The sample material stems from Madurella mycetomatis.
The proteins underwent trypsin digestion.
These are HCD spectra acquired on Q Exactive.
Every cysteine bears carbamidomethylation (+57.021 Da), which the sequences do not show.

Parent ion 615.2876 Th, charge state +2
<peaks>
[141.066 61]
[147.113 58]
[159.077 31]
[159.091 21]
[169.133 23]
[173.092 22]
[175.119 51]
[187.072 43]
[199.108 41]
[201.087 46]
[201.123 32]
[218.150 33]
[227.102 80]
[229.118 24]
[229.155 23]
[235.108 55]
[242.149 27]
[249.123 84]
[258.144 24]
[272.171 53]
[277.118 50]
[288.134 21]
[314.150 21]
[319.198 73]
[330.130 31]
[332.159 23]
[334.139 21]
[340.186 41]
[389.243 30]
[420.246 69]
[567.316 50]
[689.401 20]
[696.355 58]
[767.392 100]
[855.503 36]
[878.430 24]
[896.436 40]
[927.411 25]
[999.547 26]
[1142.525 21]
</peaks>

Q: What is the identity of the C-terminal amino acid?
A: Lysine, symbol K.

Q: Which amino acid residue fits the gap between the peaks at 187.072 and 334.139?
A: The spacing comes out at 147.067. That corresponds to phenylalanine (F), residue mass 147.068.

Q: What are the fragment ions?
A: 147.113 (y1), 218.150 (y2), 319.198 (y3), 420.246 (y4), 567.316 (y5), 696.355 (y6), 767.392 (y7), 896.436 (y8), 187.072 (b2), 334.139 (b3), 201.123 (y2-NH3), 878.430 (y8-H2O), 159.077 (a2), 330.130 (int. EAE)

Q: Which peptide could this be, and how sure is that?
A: ADFEAEFTTAK - 99%

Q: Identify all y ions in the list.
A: y1, y2, y3, y4, y5, y6, y7 and y8.

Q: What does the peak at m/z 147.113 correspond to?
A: The peak at m/z 147.113 is assigned to y1, which represents the last residue (K), charge 1+.

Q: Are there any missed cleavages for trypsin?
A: None were missed.